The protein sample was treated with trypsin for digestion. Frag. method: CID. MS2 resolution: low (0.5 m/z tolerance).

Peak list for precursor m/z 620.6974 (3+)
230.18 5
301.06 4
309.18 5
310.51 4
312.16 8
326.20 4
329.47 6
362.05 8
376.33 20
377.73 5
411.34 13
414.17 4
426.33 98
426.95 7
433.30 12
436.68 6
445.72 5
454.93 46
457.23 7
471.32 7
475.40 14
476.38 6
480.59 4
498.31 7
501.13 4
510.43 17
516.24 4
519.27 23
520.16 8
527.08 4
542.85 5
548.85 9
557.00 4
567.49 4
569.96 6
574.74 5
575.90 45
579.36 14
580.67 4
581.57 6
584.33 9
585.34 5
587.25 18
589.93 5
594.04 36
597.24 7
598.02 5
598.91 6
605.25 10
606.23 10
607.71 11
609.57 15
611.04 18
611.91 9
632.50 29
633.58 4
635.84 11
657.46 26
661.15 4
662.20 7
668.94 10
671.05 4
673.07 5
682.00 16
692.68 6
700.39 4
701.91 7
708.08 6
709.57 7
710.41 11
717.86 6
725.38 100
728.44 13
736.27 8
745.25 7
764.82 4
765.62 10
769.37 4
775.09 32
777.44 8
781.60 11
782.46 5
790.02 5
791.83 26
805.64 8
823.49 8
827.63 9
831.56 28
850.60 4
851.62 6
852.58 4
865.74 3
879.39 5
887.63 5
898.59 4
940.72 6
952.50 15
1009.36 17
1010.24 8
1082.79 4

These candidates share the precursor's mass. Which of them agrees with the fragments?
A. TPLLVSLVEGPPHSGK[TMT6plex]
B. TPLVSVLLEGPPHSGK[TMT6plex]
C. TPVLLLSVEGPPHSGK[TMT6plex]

B - TPLVSVLLEGPPHSGK[TMT6plex].

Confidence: 99%
Explained peaks: b3 at 312.16, y1 at 376.33, b4 at 411.34, y6²⁺ at 426.33, y2 at 433.30, y7²⁺ or y11³⁺ at 454.93, b5 at 498.31, y8-H2O²⁺ at 510.43, y8²⁺ at 519.27, y9²⁺ at 575.90, b6-H2O at 579.36, y15³⁺ at 587.25, b6 at 597.24, y10²⁺ at 632.50, y4 at 657.46, y11²⁺ at 682.00, b7 at 710.41, y12²⁺ at 725.38, y13²⁺ at 775.09, b8 at 823.49, y14²⁺ at 831.56, y6 at 851.62, b9 at 952.50